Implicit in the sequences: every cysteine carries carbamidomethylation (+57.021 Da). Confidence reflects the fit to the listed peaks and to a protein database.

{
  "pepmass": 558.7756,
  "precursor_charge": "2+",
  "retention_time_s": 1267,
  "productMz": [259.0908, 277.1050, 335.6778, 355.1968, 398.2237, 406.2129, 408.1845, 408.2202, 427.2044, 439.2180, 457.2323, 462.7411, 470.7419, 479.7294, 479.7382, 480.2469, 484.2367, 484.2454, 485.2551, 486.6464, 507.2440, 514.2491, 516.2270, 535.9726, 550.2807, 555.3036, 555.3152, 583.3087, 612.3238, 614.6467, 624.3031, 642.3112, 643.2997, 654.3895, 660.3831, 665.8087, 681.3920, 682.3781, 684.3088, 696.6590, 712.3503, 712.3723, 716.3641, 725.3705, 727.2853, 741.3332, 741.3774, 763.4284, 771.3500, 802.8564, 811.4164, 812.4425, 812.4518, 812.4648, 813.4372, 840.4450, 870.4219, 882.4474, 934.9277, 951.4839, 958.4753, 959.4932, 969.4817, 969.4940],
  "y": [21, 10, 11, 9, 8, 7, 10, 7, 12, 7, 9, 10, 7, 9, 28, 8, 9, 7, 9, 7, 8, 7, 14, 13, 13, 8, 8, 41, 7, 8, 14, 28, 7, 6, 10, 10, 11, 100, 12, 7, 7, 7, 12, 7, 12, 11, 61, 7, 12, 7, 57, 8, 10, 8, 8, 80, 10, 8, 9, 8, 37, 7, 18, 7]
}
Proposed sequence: SAPKEEVVEE - secure, 99%
Mods: none; Monoisotopic mass: 1115.5346 Da; Precursor mass error: +1.8 ppm; Bonds covered: 5 of 9; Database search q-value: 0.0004; Protein's organism: Candidatus Lokiarchaeum
Ions assigned:
m/z 277.1050: y_2
m/z 958.4753: y_8
m/z 479.7382: y_8++
m/z 642.3112: b_6
m/z 741.3774: b_7
m/z 840.4450: b_8
m/z 969.4940: b_9
m/z 485.2551: b_9++
m/z 259.0908: y_2-H2O
m/z 457.2323: y_4-H2O
m/z 470.7419: y_8-H2O++
m/z 624.3031: b_6-H2O
m/z 951.4839: b_9-H2O
m/z 812.4518: a_8
m/z 355.1968: int(PKE)
m/z 484.2454: int(PKEE)
m/z 583.3087: int(PKEEV)
m/z 682.3781: int(PKEEVV)

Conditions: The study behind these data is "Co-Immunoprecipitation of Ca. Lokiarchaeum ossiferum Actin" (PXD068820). Taxon: Candidatus Lokiarchaeum ossiferum. Mild formaldehyde crosslinking, detergent lysis, anti-Lokiactin or IgG magnetic-bead IP; on-bead LysC/trypsin digestion, C18 StageTips; nanoLC (Aurora C18, 60 min gradient) on timsTOF HT in DDA-PASEF mode; FragPipe label-free quantification. Conditions of this sample: material: formaldehyde-crosslinked cell lysate; treatment: anti-Lokiactin antibody pull-down; extract: immunoprecipitation, on-bead digest. Enzymatic digestion was performed using trypsin. Spectra were acquired on timsTOF HT.